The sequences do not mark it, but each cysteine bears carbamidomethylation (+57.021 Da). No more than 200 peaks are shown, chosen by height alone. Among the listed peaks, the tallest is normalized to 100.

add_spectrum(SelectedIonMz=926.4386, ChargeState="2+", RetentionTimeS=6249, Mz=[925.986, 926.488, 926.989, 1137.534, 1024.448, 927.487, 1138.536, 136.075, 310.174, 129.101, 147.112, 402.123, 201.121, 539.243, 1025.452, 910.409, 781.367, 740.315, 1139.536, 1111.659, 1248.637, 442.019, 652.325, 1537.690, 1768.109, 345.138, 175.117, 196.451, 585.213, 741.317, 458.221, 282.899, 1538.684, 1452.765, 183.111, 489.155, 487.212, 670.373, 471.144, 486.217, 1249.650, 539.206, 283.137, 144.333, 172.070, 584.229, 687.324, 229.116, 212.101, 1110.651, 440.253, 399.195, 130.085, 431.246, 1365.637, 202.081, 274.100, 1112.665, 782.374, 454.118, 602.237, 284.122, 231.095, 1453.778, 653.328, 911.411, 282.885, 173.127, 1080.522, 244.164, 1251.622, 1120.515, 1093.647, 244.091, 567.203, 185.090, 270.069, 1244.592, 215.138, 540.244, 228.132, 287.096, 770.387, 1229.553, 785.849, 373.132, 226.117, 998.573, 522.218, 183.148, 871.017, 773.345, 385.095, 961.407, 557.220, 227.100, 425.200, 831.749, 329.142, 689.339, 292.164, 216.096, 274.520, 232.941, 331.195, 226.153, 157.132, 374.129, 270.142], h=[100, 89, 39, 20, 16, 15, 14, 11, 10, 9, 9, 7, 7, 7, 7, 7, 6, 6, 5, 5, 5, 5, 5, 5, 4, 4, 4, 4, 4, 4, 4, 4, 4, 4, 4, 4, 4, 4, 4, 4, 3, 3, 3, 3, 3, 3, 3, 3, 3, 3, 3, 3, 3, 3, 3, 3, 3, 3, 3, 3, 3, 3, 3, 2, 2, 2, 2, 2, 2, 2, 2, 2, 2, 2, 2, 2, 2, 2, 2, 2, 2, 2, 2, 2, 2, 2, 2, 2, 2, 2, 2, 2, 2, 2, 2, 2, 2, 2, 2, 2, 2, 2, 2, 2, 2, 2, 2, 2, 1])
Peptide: ISNGDDILNEEINDYK, 0.99
PTMs: none | Formula: C78H122N20O32 | Calculated mass: 1850.8534 Da | Mass error: +5.0 ppm | Intensity explained: 32% | Cleavages seen: 13 of 15 | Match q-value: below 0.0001 | Precursor neutral mass: 1850.863 Da
Assigned peaks:
y1-H2O: 129.101
y1-NH3: 130.085
immonium Y: 136.075
y1: 147.112
a2: 173.127
b2-H2O: 183.111
b2: 201.121
int. NGD: 287.096
y2-H2O: 292.164
y2: 310.174
int. NEE: 373.132
int. SNGD: 374.129
int. NGDD: 402.123
y3: 425.200
int. LNEE: 486.217
b5: 487.212
y4-NH3: 522.218
y4: 539.243
y4 iso1: 540.244
b6-H2O: 584.229
b6-NH3: 585.213
b6: 602.237
y5: 652.325
y5 iso1: 653.328
y6: 781.367
y6 iso1: 782.374
y7: 910.409
y7 iso1: 911.411
y8: 1024.448
y8 iso1: 1025.452
y9-NH3: 1120.515
y9: 1137.534
y9 iso1: 1138.536
y9 iso2: 1139.536
y11: 1365.637
y13: 1537.690
y13 iso1: 1538.684

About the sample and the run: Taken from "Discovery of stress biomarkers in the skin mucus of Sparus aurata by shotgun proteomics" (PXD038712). Source organism: Sparus aurata. Sample conditions: material: skin mucus; treatment: repeated net-handling. For digestion, trypsin was used. Mass spectrometer: Q Exactive.